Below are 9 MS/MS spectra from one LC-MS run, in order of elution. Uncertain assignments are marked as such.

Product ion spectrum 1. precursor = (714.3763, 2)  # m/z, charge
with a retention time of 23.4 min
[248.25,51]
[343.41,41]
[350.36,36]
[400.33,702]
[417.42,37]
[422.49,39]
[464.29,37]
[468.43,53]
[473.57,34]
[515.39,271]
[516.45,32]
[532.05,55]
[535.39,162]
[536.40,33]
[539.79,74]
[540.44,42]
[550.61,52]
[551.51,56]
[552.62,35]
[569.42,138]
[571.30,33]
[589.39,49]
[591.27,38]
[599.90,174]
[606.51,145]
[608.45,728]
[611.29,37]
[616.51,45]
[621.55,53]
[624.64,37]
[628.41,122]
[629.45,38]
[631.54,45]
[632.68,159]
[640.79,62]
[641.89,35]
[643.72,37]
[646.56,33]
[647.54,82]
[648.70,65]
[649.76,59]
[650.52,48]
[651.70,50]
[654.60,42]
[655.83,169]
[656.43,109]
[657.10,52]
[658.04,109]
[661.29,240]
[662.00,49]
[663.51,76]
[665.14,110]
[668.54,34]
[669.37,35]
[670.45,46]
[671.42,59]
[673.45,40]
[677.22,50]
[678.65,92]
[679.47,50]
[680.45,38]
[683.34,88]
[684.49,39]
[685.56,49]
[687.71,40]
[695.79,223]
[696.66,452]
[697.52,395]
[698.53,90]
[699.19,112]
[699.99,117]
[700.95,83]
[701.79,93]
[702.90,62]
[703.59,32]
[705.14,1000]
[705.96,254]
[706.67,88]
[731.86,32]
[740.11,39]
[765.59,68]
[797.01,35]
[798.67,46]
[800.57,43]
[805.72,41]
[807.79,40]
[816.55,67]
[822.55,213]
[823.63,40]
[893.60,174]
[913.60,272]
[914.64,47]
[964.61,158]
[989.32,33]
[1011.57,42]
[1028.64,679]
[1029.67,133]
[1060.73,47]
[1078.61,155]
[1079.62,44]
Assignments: 343.41 = y3, 400.33 = y4, 515.39 = y5, 628.41 = y6, 765.59 = y7, 822.55 = y8, 893.60 = y9, 964.61 = y10, 1078.61 = y11, 608.45 = y12^2, 658.04 = y13^2, 350.36 = b3, 464.29 = b4, 535.39 = b5, 606.51 = b6, 663.51 = b7, 800.57 = b8, 913.60 = b9, 1028.64 = b10, 589.39 = b6-NH3, 1011.57 = b10-NH3, 705.14 = precursor-H2O^2, 516.45 = y5 M+1, 536.40 = b5 M+1, 629.45 = y6 M+1, 823.63 = y8 M+1, 914.64 = b9 M+1, 1029.67 = b10 M+1, 1079.62 = y11 M+1
Call: LVHNAAGHLN(+0.98)GPAR (near certain)
Chemical formula: C61H98N22O18
Intensity explained: 50%
Protein: WD repeat and FYVE domain-containing protein 3 (Wdfy3, Q6VNB8)
Organism: Mus musculus

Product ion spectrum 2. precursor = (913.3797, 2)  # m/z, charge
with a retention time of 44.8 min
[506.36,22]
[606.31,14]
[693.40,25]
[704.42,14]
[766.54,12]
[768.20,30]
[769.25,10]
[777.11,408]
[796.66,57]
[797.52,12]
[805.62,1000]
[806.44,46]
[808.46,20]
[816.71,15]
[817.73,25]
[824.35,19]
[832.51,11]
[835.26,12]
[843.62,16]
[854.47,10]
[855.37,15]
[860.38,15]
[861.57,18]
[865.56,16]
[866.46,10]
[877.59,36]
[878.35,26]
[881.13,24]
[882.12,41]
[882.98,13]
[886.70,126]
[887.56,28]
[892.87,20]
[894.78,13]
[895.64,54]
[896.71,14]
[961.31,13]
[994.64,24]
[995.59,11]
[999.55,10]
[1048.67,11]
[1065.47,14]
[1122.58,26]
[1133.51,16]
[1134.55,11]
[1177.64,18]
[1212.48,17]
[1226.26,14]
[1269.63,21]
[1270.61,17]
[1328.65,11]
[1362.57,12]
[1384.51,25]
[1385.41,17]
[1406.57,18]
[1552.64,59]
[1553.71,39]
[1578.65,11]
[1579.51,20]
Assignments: 693.40 = y6, 1122.58 = y9, 1269.63 = y10, 1384.51 = y11, 805.62 = y13^2, 1270.61 = y10 M+1, 1385.41 = y11 M+1
Call: SEPQDFQED(+57.02)SWGDTK (toss-up); or SEPQDFQE(+57.02)DSWGDTK (long shot)
Positional isomers that this scan does not fully resolve.

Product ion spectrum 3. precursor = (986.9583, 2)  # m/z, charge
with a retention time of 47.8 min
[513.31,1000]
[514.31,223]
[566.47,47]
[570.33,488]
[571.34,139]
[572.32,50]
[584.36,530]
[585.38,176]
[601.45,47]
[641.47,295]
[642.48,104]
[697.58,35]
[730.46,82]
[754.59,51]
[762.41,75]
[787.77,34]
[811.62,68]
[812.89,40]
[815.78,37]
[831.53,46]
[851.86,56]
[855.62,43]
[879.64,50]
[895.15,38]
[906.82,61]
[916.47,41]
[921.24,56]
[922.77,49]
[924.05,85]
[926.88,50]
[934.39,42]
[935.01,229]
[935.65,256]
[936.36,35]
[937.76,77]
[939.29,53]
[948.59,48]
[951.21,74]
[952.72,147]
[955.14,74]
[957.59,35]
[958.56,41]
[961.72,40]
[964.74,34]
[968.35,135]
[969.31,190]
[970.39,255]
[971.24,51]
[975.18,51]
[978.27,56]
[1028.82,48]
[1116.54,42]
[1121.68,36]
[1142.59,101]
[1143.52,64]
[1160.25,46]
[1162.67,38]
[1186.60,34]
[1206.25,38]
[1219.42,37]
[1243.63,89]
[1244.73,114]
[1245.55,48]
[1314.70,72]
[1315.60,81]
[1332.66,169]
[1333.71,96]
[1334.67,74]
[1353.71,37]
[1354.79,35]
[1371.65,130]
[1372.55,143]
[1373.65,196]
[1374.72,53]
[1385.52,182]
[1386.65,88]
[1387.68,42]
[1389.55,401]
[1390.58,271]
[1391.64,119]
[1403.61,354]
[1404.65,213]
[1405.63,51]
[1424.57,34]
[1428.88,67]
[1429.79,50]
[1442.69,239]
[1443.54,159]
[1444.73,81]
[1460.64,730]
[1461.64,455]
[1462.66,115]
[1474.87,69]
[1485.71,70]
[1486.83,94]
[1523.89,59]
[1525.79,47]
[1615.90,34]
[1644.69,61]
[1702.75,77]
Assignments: 513.31 = y5, 584.36 = y6, 754.59 = y8, 970.39 = y10, 1142.59 = y11, 1243.63 = y12, 1372.55 = y13, 1485.71 = y14, 601.45 = b6, 730.46 = b7, 831.53 = b8, 1219.42 = b11, 1389.55 = b13, 1460.64 = b14, 1371.65 = b13-H2O, 1442.69 = b14-H2O, 514.31 = y5 M+1, 585.38 = y6 M+1, 971.24 = y10 M+1, 1143.52 = y11 M+1, 1390.58 = b13 M+1, 1443.54 = b14-H2O M+1, 1461.64 = b14 M+1
Call: DTDGVLETD(+57.02)DTGIAPGSPR (likely)

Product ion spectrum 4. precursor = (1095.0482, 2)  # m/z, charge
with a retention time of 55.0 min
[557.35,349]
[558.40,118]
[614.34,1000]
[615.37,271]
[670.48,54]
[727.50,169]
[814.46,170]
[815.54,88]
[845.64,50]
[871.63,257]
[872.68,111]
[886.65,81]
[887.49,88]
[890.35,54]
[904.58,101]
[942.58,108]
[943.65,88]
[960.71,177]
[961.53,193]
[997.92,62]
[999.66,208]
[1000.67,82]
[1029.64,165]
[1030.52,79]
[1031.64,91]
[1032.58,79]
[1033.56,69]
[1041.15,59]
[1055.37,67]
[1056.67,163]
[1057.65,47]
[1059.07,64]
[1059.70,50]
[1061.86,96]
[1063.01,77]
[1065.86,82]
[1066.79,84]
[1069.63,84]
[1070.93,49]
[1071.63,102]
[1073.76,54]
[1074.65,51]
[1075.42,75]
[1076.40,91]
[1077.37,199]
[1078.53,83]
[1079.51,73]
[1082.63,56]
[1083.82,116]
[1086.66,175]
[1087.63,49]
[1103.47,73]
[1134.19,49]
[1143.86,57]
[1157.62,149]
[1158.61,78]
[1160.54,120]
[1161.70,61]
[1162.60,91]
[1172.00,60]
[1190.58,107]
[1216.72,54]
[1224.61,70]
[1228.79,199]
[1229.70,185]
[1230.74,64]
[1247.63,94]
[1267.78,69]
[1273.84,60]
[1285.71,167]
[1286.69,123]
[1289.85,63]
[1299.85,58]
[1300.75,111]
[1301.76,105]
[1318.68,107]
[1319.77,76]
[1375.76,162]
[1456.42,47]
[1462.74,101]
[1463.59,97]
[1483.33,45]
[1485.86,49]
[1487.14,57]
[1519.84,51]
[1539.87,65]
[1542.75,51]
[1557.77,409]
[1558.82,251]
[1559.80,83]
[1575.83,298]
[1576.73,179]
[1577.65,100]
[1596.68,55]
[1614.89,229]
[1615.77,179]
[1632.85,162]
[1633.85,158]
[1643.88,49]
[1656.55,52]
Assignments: 614.34 = y5, 727.50 = y6, 814.46 = y7, 871.63 = y8, 942.58 = y9, 999.66 = y10, 1086.66 = y11, 1157.62 = y12, 1228.79 = y13, 1285.71 = y14, 1485.86 = y16, 1542.75 = y17, 1643.88 = y18, 960.71 = y20^2, 1059.70 = y22^2, 904.58 = b9, 961.53 = b10, 1032.58 = b11, 1103.47 = b12, 1190.58 = b13, 1247.63 = b14, 1318.68 = b15, 1375.76 = b16, 1462.74 = b17, 1575.83 = b18, 1069.63 = y11-NH3, 1267.78 = y14-H2O, 1300.75 = b15-H2O, 1557.77 = b18-H2O, 615.37 = y5 M+1, 872.68 = y8 M+1, 1000.67 = y10 M+1, 1087.63 = y11 M+1, 1158.61 = y12 M+1, 1286.69 = y14 M+1, 1301.76 = b15-H2O M+1, 1319.77 = b15 M+1, 1463.59 = b17 M+1, 1558.82 = b18-H2O M+1, 1576.73 = b18 M+1
Call: AVVFETGEAGAASGAGSLPGE(+57.02)VR (likely)

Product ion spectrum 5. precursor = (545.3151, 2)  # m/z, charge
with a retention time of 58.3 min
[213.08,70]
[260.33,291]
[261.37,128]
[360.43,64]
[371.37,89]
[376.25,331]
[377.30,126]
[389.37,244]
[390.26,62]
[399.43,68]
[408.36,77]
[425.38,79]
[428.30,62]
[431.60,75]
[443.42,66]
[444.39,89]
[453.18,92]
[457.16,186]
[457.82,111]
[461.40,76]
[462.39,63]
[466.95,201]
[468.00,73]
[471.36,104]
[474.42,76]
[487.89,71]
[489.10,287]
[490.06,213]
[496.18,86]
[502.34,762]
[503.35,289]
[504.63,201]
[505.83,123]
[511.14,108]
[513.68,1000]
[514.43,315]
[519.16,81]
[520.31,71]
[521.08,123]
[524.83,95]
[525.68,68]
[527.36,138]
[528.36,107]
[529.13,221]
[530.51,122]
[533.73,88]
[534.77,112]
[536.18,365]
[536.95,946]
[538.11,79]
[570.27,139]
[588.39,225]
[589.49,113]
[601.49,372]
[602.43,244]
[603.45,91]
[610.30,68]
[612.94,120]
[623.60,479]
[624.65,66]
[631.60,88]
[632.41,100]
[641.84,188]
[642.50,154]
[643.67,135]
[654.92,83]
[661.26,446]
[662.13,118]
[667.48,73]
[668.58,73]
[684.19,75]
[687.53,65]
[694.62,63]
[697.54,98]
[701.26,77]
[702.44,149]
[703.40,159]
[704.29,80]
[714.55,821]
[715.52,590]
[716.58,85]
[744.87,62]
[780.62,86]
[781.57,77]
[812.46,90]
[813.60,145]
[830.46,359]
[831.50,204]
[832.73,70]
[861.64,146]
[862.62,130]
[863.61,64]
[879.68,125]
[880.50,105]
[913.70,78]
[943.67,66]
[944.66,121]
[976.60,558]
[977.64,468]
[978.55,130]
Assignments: 260.33 = y2, 389.37 = y3, 502.34 = y4, 601.49 = y5, 714.55 = y6, 861.64 = y7, 976.60 = y8, 376.25 = b3, 588.39 = b5, 830.46 = b7, 943.67 = b8, 697.54 = y6-NH3, 471.36 = b4-H2O, 570.27 = b5-H2O, 812.46 = b7-H2O, 461.40 = a4, 536.18 = precursor-H2O^2, 390.26 = y3 M+1, 503.35 = y4 M+1, 589.49 = b5 M+1, 831.50 = b7 M+1
Call: IN(+0.98)M(+15.99)LVIELK (near certain)
Chemical formula: C49H88N10O15S
Intensity explained: 32%
Protein: Cytoplasmic dynein 1 heavy chain 1 (Dync1h1, Q9JHU4)
Organism: Mus musculus

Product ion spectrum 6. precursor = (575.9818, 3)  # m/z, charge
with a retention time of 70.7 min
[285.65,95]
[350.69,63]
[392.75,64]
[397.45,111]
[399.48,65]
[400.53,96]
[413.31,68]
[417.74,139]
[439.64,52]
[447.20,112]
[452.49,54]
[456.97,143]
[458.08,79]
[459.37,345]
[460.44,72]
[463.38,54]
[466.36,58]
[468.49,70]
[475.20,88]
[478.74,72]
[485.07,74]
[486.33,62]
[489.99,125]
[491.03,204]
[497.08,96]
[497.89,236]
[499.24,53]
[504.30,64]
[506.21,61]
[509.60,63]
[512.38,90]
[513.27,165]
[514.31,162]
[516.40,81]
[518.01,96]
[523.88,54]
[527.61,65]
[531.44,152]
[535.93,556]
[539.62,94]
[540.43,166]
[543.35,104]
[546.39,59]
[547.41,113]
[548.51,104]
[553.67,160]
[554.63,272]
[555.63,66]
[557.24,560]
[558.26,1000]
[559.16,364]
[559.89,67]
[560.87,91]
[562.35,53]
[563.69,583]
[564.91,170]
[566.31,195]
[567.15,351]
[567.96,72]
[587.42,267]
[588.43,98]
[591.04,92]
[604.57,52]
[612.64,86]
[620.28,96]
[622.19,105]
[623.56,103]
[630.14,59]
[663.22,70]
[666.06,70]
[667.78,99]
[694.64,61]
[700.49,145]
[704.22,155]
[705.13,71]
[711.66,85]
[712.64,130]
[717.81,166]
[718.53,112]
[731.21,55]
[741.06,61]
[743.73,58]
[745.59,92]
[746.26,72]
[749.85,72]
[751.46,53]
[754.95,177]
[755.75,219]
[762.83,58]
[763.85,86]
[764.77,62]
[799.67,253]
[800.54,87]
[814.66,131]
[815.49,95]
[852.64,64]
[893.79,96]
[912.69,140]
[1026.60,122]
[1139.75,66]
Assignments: 459.37 = y4, 587.42 = y5, 700.49 = y6, 814.66 = y7, 400.53 = b7^2, 456.97 = b8^2, 1139.75 = b10, 712.64 = b13^2, 1026.60 = b9 or y9, 460.44 = y4 M+1, 588.43 = y5 M+1
Call: (+57.02)-SPLVMDVLNIQGVQR (long shot); or SPLVMD(+57.02)VLNIQGVQR (long shot)
Positional isomers that this scan does not fully resolve.

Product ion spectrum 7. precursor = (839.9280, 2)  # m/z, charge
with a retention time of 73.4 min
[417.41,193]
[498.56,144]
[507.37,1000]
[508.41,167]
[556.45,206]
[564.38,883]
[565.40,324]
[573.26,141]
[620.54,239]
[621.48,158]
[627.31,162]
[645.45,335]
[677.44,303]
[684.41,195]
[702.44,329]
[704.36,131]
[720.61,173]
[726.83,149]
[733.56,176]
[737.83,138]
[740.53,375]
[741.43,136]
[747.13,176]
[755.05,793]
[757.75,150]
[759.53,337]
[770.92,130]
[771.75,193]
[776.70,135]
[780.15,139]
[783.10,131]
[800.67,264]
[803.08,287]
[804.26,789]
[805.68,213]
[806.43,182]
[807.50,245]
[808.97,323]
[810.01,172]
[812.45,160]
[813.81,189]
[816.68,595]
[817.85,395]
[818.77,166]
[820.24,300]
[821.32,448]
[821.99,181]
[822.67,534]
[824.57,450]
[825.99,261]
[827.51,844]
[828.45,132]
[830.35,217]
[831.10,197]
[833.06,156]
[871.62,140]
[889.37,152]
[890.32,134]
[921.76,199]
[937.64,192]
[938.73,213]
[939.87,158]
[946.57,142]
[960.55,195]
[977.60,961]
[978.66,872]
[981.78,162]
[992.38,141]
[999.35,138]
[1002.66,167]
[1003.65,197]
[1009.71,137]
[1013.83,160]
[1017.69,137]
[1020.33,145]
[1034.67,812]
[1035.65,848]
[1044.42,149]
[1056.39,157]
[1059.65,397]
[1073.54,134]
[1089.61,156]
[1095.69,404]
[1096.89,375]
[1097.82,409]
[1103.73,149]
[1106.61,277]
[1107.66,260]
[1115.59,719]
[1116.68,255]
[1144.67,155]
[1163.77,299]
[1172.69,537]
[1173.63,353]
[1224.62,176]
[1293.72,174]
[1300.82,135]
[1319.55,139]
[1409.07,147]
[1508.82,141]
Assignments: 507.37 = y4, 620.54 = y5, 733.56 = y6, 977.60 = y8, 1106.61 = y9, 1508.82 = y12, 755.05 = y12^2, 573.26 = b5, 702.44 = b6, 946.57 = b8, 1059.65 = b9, 1172.69 = b10, 684.41 = b6-H2O, 508.41 = y4 M+1, 1173.63 = b10 M+1
Call: AVTD(+57.02)EEPFLIFANR (toss-up); or AVTDE(+57.02)EPFLIFANR (long shot)
Positional isomers that this scan does not fully resolve.

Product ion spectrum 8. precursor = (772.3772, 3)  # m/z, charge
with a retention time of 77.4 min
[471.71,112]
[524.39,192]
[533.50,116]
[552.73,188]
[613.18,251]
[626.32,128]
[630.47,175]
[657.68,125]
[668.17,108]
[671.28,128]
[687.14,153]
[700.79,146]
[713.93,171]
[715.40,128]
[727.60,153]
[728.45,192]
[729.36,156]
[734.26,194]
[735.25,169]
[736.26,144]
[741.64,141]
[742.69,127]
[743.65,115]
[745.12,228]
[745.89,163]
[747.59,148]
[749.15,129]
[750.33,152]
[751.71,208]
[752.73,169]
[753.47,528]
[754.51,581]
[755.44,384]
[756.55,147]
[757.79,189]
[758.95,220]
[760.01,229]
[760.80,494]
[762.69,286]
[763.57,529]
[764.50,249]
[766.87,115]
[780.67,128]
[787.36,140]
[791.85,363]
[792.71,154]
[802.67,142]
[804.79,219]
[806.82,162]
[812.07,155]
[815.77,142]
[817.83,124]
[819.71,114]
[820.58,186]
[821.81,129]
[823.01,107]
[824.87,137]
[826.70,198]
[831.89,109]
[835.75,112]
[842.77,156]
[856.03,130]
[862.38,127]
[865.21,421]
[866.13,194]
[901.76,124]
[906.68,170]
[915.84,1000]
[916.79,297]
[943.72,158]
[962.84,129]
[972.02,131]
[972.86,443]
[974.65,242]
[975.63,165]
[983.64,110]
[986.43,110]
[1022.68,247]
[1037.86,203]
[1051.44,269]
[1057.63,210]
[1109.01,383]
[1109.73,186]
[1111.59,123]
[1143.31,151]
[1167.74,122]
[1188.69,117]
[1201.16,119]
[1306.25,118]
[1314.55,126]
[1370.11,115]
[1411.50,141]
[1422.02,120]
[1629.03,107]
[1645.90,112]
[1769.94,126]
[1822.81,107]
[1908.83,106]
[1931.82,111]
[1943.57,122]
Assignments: 630.47 = y5, 974.65 = y8, 1111.59 = y9, 791.85 = y13^2, 865.21 = y14^2, 915.84 = y15^2, 972.02 = y16^2, 1022.68 = y17^2, 1109.01 = y19^2, 734.26 = b7, 671.28 = b12^2, 728.45 = b13^2 or y6-NH3, 975.63 = y8 M+1
Call: VN(+0.98)GTITFIDEIHNDDGVWLR (long shot); or VNGTITFIDEIHN(+0.98)DDGVWLR (long shot)
Positional isomers that this scan does not fully resolve.

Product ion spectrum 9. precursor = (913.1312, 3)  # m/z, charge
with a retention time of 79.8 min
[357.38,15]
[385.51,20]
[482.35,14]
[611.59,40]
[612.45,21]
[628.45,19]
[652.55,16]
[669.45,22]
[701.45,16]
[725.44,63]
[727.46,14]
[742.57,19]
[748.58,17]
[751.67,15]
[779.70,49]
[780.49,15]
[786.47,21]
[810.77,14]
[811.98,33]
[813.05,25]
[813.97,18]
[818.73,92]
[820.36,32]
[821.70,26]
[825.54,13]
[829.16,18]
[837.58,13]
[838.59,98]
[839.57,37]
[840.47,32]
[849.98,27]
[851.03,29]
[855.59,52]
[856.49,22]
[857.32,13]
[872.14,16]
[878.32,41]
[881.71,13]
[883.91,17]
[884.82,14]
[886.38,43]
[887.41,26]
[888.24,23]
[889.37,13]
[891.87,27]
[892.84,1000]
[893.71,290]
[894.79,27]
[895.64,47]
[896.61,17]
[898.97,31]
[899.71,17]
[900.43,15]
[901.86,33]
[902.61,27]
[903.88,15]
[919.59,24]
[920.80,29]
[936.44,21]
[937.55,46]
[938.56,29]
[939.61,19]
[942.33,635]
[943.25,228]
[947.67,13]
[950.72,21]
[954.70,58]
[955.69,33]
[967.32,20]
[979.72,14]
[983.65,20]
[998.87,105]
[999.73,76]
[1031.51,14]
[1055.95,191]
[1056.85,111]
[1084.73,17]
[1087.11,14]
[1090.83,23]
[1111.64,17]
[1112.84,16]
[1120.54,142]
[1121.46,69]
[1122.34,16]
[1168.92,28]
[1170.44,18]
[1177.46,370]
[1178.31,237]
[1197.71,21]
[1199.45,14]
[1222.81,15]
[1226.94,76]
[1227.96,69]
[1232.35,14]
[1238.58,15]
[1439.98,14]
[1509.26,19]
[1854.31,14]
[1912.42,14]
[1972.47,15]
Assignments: 669.45 = y12^2, 892.84 = y16^2, 942.33 = y17^2, 998.87 = y18^2, 1055.95 = y19^2, 1120.54 = y20^2, 1177.46 = y21^2, 1226.94 = y22^2, 855.59 = b8, 725.44 = b7-NH3, 838.59 = b8-NH3, 936.44 = b9-H2O, 937.55 = b9-NH3, 839.57 = b8-NH3 M+1, 856.49 = b8 M+1, 938.56 = b9-NH3 M+1
Call: N(+0.98)GIVNENIVPEGYDFVFRPISASAK (toss-up); or NGIVNEN(+0.98)IVPEGYDFVFRPISASAK (long shot); or NGIVN(+0.98)ENIVPEGYDFVFRPISASAK (long shot)
Positional isomers that this scan does not fully resolve.
Protein: Intermembrane lipid transfer protein VPS13A (Vps13a, Q5H8C4)
Organism: Mus musculus

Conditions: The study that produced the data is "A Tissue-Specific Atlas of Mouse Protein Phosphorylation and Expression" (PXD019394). Sampled organism(s): Mus musculus. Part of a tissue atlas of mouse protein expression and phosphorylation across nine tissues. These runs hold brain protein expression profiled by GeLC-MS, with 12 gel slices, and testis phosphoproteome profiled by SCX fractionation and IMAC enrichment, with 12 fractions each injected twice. The peptides come from proteins digested with trypsin. How were the spectra acquired? On LTQ Orbitrap, using CID. Fragment masses are of low resolution, good to about 0.5 m/z.